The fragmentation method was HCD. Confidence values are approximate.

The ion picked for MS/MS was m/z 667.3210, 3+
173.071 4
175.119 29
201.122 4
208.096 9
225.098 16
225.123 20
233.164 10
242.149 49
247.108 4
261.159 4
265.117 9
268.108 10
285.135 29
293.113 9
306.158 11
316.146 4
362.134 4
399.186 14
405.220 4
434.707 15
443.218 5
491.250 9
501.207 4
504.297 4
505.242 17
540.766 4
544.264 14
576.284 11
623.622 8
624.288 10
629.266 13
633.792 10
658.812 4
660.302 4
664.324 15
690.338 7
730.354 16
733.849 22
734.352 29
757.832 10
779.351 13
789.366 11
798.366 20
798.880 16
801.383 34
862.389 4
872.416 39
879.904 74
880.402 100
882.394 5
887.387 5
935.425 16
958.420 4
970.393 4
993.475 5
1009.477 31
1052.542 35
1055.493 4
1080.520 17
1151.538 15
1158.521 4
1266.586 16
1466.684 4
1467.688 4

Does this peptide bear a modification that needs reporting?
No, there is none to report.

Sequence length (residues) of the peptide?
17 residues.

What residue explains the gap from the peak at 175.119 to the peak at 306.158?
A residue mass of 131.040, that of methionine (M), matches the observed gap of 131.039.

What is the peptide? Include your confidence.
IQYESLDAAHAAWTHMR
Estimated probability: 0.99

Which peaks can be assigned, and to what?
y15^2+ iso1 at 880.40, y15^2+ at 879.90, b2 at 242.15, y7 at 872.42, y6 at 801.38, y8 at 1009.48, y1 at 175.12, y13^2+ iso1 at 734.35, y13^2+ at 733.85, y14^2+ at 798.37, b2-NH3 at 225.12, y9 at 1080.52, y8^2+ at 505.24, y11 at 1266.59, y5 at 730.35, y16-NH3^2+ at 935.43, y10 at 1151.54, y4 at 544.26, y14-H2O^2+ at 789.37, y2 at 306.16, y10^2+ at 576.28, y11^2+ at 633.79, YE internal at 293.11, YE-CO internal at 265.12, y12^2+ at 690.34, y3 at 443.22, y9^2+ at 540.77, y13 iso1 at 1467.69, SL internal at 201.12, y13 at 1466.68

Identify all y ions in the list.
y1, y2, y3, y4, y5, y6, y7, y8, y9, y10, y11, y12, y13, y14 and y15.

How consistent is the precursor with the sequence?
m/z (calc) = 667.3196; error = +2.1 ppm.

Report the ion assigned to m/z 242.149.
m/z 242.149: b2, the first 2 residues (IQ), charge 1+.

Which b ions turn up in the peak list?
b2.